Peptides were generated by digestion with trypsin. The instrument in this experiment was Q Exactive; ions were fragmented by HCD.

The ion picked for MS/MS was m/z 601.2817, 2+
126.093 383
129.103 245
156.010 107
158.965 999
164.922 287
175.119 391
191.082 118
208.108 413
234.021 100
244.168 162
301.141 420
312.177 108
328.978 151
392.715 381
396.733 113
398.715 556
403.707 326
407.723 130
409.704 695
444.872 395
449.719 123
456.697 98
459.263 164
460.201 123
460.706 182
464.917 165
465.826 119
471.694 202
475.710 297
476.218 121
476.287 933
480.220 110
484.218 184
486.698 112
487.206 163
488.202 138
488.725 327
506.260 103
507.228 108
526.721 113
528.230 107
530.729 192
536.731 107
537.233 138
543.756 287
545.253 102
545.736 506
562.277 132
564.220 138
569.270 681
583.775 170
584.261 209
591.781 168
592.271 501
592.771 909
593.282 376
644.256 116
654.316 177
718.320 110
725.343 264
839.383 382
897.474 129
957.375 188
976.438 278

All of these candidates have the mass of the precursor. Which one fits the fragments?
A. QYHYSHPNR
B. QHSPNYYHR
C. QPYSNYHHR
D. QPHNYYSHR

D fits best. The counts of b and y ions that match are 1 for A, 2 for B, 5 for C and 7 for D.

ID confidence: 99%
Annotated peaks:
175.119	y1
312.177	y2
562.277	y4
725.343	y5
839.383	y6
976.438	y7
488.725	y7^2
545.253	y4-NH3
208.108	b2-H2O
460.201	b4-NH3
592.271	prec-H2O^2
592.771	prec-NH3^2